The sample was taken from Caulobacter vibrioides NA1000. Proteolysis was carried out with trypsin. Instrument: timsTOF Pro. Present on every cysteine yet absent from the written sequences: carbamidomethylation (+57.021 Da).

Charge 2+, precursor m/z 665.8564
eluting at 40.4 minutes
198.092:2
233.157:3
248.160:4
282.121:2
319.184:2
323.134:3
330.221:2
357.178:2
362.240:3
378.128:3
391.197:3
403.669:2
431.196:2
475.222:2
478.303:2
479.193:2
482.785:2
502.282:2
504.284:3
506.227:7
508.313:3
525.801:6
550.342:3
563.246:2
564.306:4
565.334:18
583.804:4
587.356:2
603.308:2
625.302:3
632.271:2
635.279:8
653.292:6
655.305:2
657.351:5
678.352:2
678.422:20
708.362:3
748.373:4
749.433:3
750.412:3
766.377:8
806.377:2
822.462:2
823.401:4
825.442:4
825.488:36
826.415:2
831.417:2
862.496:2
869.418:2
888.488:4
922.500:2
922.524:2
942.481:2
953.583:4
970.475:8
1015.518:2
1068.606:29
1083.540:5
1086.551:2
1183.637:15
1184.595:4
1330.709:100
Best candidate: FDDKFLGFITK
Confidence in the match: very strong
Calculated monoisotopic mass: 1329.6969 Da; Precursor mass error: +1.0 ppm; Explained intensity: 78%; Backbone bonds with an ion: 10 of 10; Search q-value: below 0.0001; Protein: TonB-dependent receptor (CCNA_01021, A0A0H3C6A4); Position in protein: 530-540; Protein's organism: Caulobacter vibrioides; Neutral mass: 1329.698 Da; Order not shown by the fragments: none
Marked peaks:
198.092:2 "n/a"
233.157:3 "n/a"
248.160:4 "y2"
282.121:2 "n/a"
319.184:2 "n/a"
323.134:3 "n/a"
330.221:2 "n/a"
357.178:2 "n/a"
362.240:3 "n/a"
378.128:3 "b3"
391.197:3 "int DKF"
403.669:2 "n/a"
431.196:2 "n/a"
475.222:2 "n/a"
478.303:2 "n/a"
479.193:2 "n/a"
482.785:2 "n/a"
502.282:2 "n/a"
504.284:3 "int DKFL"
506.227:7 "b4"
508.313:3 "y4"
525.801:6 "y9-H2O++"
550.342:3 "n/a"
563.246:2 "n/a"
564.306:4 "n/a"
565.334:18 "y5"
583.804:4 "b10-H2O++"
587.356:2 "n/a"
603.308:2 "n/a"
625.302:3 "a5"
632.271:2 "n/a"
635.279:8 "b5-H2O"
653.292:6 "b5"
655.305:2 "n/a"
657.351:5 "precursor-NH3++"
678.352:2 "n/a"
678.422:20 "y6"
708.362:3 "n/a"
748.373:4 "b6-H2O"
749.433:3 "n/a"
750.412:3 "n/a"
766.377:8 "b6"
806.377:2 "b7-NH3"
822.462:2 "n/a"
823.401:4 "b7"
825.442:4 "n/a"
825.488:36 "y7"
826.415:2 "n/a"
831.417:2 "n/a"
862.496:2 "n/a"
869.418:2 "n/a"
888.488:4 "n/a"
922.500:2 "n/a"
922.524:2 "n/a"
942.481:2 "n/a"
953.583:4 "y8"
970.475:8 "b8"
1015.518:2 "n/a"
1068.606:29 "y9"
1083.540:5 "b9"
1086.551:2 "n/a"
1183.637:15 "y10"
1184.595:4 "b10"
1330.709:100 "precursor"